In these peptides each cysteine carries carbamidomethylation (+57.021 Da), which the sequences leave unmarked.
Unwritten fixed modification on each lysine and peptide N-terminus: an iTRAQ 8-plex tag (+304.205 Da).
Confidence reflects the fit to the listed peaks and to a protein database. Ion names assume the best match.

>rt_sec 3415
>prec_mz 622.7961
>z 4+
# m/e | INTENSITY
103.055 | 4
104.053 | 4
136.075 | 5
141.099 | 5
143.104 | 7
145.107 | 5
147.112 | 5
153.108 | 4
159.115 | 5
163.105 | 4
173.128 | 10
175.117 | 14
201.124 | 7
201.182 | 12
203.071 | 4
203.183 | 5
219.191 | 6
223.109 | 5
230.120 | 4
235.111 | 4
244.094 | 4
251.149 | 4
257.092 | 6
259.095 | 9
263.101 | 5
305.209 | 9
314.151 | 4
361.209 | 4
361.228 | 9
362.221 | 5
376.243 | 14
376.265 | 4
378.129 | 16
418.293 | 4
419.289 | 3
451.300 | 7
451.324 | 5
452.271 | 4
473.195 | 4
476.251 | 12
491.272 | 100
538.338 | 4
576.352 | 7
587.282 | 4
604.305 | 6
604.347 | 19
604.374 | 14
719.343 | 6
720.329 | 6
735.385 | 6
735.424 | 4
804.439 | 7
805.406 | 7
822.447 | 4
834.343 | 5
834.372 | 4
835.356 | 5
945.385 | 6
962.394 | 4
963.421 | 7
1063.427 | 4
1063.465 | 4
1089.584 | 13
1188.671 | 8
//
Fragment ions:
y1+: 175.12
y4+: 476.25
y5+: 604.31
y6+: 719.34
y7+: 834.37
y9+: 1063.47
b1+: 376.24
b2+: 491.27
b5+: 822.45
y5-NH3+: 587.28
y8-NH3+: 945.39
y8-NH3++: 473.20
int. FDD: 378.13
imm M: 104.05
Potential peptides:
1. ADIMSIFDDLTQDDQDSVR 0.99
Chemical formula: C97[13C]7H166N27[15N]O40S
Share of listed intensity explained: 39%
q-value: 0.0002
Order not shown by the fragments: I3-S5, I6-L10, T11-Q12, D16-V18

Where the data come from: Source species: Arachis hypogaea. The digest was prepared with trypsin. Mass spectrometer used: TripleTOF 5600.